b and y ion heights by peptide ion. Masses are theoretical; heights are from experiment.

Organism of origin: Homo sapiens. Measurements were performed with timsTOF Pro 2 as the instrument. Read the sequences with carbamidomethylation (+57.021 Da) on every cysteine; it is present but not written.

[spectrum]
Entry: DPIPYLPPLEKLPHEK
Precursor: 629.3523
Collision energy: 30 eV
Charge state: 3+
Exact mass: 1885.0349
276.155/301[y2] 326.171/333[b3] 423.224/390[b4] 510.267/219[y4]
545.816/659[y9++] 594.343/1000[y10++] 623.351/81[y5] 650.885/228[y11++]
699.371/350[b6] 732.417/447[y12++] 780.943/260[y13++] 796.424/98[b7]
1090.625/203[y9] 1187.678/325[y10]

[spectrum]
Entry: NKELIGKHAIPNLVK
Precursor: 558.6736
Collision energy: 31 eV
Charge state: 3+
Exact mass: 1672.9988
243.145/292[b2] 359.265/270[y3] 372.188/281[b3] 446.274/629[y8++]
485.272/596[b4] 496.288/933[b9++] 510.322/326[y9++] 538.832/112[y10++]
552.830/551[b10++] 570.361/888[y5] 595.374/697[y11++] 598.356/1000[b5]
651.916/416[y12++] 655.377/753[b6] 658.378/146[b12++] 683.445/112[y6]
716.438/551[y13++] 754.482/629[y7] 764.454/112[b14++] 783.472/112[b7]
891.541/225[y8] 1076.657/236[y10] 1104.652/112[b10] 1315.748/427[b12]

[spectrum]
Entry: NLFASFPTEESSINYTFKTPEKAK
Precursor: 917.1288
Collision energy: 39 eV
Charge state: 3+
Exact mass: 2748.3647
228.134/396[b2] 375.203/218[b3] 401.245/218[y7++] 446.240/1000[b4]
673.388/426[y6] 1035.523/396[y18++] 1109.057/218[y19++] 1152.573/664[y20++]
1188.092/535[y21++] 1261.626/208[y22++]

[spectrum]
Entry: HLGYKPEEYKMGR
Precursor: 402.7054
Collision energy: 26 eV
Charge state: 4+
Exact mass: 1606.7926
251.150/597[b2] 300.169/328[b5++] 308.172/418[b3] 363.181/836[y3]
491.276/1000[y4] 505.242/343[y8++] 569.290/657[y9++] 654.339/925[y5]
783.382/761[y6] 912.424/896[y7] 1009.477/179[y8]

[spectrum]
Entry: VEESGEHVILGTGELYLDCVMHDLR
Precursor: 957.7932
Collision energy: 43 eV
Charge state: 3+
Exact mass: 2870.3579
229.118/676[b2] 288.203/716[y2] 336.168/892[y5++] 403.230/432[y3]
445.193/608[b4] 465.718/973[y7++] 523.231/406[y8++] 540.289/270[y4]
579.773/784[y9++] 654.825/189[b13++] 661.305/608[y10++] 671.329/771[y5]
717.847/554[y11++] 719.346/324[b14++] 768.316/297[b7] 770.398/351[y6]
775.888/1000[b15++] 810.879/527[y13++] 857.420/311[b16++] 867.384/703[b8]
889.914/811[y15++] 930.428/622[y7] 946.456/635[y16++] 971.476/135[b18++]
980.468/135[b9] 1002.998/676[y17++] 1045.455/514[y8] 1052.532/365[y18++]
1093.552/162[b10] 1121.061/297[y19++] 1158.539/487[y9] 1214.093/149[y21++]
1251.622/446[b12] 1292.588/852[b23++] 1321.603/297[y10] 1322.131/284[y23++]
1434.687/338[y11] 1437.686/149[b14] 1550.770/311[b15]

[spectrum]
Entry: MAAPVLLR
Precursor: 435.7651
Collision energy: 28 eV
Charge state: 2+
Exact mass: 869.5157
288.203/180[y2] 401.287/1000[y3] 500.355/983[y4] 597.408/820[y5]
668.445/164[y6] 739.482/180[y7]

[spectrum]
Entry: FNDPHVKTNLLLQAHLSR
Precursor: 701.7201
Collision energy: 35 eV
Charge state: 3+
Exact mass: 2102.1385
262.119/204[b2] 412.741/387[y7++] 419.714/80[b7++] 469.283/321[y8++]
512.294/153[y4] 582.846/401[y10++] 583.331/204[y5] 583.801/277[b10++]
633.370/401[y11++] 640.343/321[b11++] 696.885/226[b12++] 711.390/1000[y6]
824.474/219[y7] 864.007/438[y15++] 864.963/109[b15++] 937.558/80[y8]
1164.685/73[y10] 1166.595/328[b10] 1279.679/73[b11] 1393.827/175[y12]

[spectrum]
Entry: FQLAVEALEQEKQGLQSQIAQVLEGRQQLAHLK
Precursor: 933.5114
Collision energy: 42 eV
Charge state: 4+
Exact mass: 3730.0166
260.197/455[y2] 276.134/232[b2] 389.218/1000[b3] 397.256/393[y3]
460.255/322[b4] 468.293/643[y4] 559.324/268[b5] 581.377/214[y5]
759.404/89[b7] 786.407/214[b14++] 852.499/89[y15++] 872.488/107[b8]
916.529/179[y16++] 950.494/89[b17++] 960.045/652[y17++] 1001.530/89[b9]
1014.523/527[b18++] 1024.074/98[y18++] 1050.617/634[y9] 1109.127/616[y20++]
1173.156/223[y21++] 1179.659/188[y10] 1237.203/205[y22++] 1292.743/473[y11]
1301.725/89[y23++] 1365.754/384[y24++] 1430.275/188[y25++] 1514.785/116[b13]

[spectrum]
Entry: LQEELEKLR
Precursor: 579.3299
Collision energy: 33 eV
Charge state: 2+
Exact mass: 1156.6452
242.150/332[b2] 288.203/244[y2] 371.193/194[b3] 416.298/106[y3]
500.235/286[b4] 545.341/171[y4] 658.425/438[y5] 787.467/120[y6]
916.510/1000[y7] 1044.568/51[y8]

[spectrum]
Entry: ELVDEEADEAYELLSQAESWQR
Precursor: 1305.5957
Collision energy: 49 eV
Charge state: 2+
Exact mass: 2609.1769
586.272/739[b5] 705.331/217[y5] 776.369/978[y6] 904.427/457[y7]
991.459/1000[y8] 1101.458/739[b10] 1217.627/239[y10] 1264.522/457[b11]
1619.732/826[b14]

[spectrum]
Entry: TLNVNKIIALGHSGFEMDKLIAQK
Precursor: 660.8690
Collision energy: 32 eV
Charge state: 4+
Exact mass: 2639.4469
329.182/420[b3] 346.208/1000[y3] 350.739/625[y6++] 408.253/114[y7++]
428.250/670[b4] 459.293/409[y4] 569.353/114[b11++] 572.377/455[y5]
670.388/341[b6] 681.399/273[b13++] 683.855/114[y12++] 700.472/670[y6]
780.896/955[y14++] 783.444/261[b15++] 783.472/580[b7] 815.499/125[y7]
837.438/420[y15++] 847.965/239[b16++] 872.956/432[y16++] 896.556/489[b8]
929.498/784[y17++] 946.539/636[y8] 967.594/114[b9] 986.040/625[y18++]
1080.678/330[b10] 1107.109/364[y20++] 1137.699/295[b11] 1279.672/125[y11]
1366.703/227[y12]

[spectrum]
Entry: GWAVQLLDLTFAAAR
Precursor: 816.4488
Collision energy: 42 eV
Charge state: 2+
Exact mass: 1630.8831
315.145/562[b3] 636.346/500[y6] 749.430/1000[y7] 864.457/688[y8]
1090.625/516[y10] 1317.753/188[y12]

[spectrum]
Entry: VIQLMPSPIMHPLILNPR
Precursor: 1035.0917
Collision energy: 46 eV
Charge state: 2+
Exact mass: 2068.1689
341.218/650[b3] 454.302/650[b4] 822.520/1000[y7] 1247.664/467[b11]
1300.756/333[y11] 1484.841/700[y13] 1615.881/183[y14]